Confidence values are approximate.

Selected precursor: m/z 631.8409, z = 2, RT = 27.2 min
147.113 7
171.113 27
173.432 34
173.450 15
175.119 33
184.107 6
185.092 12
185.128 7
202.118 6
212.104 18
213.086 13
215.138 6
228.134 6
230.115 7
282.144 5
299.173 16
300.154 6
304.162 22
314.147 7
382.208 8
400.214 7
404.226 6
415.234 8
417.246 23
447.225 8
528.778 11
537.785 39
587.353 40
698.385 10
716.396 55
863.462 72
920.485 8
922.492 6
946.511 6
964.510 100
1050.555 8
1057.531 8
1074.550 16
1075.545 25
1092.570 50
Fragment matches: 171.113 b2, 175.119 y1, 202.118 internal QT-CO, 212.104 internal QT-H2O, 228.134 internal VQ, 230.115 internal QT, 282.144 b3-NH3, 299.173 b3, 300.154 internal EK(+42.01), 304.162 y2, 382.208 b4-H2O, 417.246 y3, 447.225 internal FEK(+42.01), 537.785 y8-H2O++, 587.353 y4, 698.385 y5-H2O, 716.396 y5, 863.462 y6, 964.510 y7, 1074.550 y8-H2O, 1075.545 y8-NH3, 1092.570 y8
Candidate sequences:
#1 AVQTFEK(+42.01)LER, probability 0.90
Modifications: acetylation on K7; Calculated monoisotopic mass: 1261.6667 Da; Bonds covered: 8 of 9; Source protein: Polyribonucleotide nucleotidyltransferase (pnp, Q18BI4); Protein positions: 257-266; Taxon: Clostridioides difficile

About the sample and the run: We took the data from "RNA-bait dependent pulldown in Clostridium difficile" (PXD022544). Material from Clostridioides difficile 630 was analysed. RNA-binding proteins of Clostridium difficile strain 630 were captured from cell lysate with biotinylated bait RNAs on streptavidin beads and identified by mass spectrometry. Sample conditions: strain: 630; material: cell lysate; extract: RNA-bait pull-down eluate (streptavidin beads). Peptides were produced with trypsin as the protease. The instrument was Orbitrap Fusion, and the fragmentation method was HCD.